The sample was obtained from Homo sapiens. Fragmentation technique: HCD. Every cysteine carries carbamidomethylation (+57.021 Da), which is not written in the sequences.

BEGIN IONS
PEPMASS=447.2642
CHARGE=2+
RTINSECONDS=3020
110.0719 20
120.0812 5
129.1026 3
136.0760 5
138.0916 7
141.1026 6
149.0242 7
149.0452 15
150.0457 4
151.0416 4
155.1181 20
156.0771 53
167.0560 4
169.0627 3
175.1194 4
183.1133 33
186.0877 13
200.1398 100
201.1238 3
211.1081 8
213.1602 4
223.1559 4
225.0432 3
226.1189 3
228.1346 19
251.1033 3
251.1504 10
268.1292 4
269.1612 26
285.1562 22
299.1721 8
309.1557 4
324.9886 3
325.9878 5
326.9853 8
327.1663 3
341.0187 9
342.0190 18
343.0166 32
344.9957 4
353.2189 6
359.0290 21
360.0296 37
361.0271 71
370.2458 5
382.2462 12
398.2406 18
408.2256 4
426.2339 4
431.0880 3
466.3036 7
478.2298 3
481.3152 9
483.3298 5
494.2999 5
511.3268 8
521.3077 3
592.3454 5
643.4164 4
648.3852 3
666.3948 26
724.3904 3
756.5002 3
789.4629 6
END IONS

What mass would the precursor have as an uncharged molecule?
The expression (m/z − 1.00728) × 2 evaluates to 892.514 Da.

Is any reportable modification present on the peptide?
None to report.

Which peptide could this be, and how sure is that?
NLGQVLLH
Assignment confidence: very strong

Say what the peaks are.
200.1398: a2 | 156.0771: y1 | 269.1612: y2 | 666.3948: y6 | 285.1562: b3 | 110.0719: H immonium | 228.1346: b2 | 398.2406: int. LGQV | 382.2462: y3 | 251.1504: y2-H2O | 481.3152: y4 | 299.1721: int. LGQ | 211.1081: b2-NH3 | 592.3454: y5-NH3 | 268.1292: b3-NH3

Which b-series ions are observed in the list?
b2 and b3.

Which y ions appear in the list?
y1, y2, y3, y4 and y6.

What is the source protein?
Protein SAAL1 (SAAL1, Q96ER3), residues 136 to 143.

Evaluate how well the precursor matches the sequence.
Taking 447.2638 as the calculated m/z, the error equals +0.9 ppm.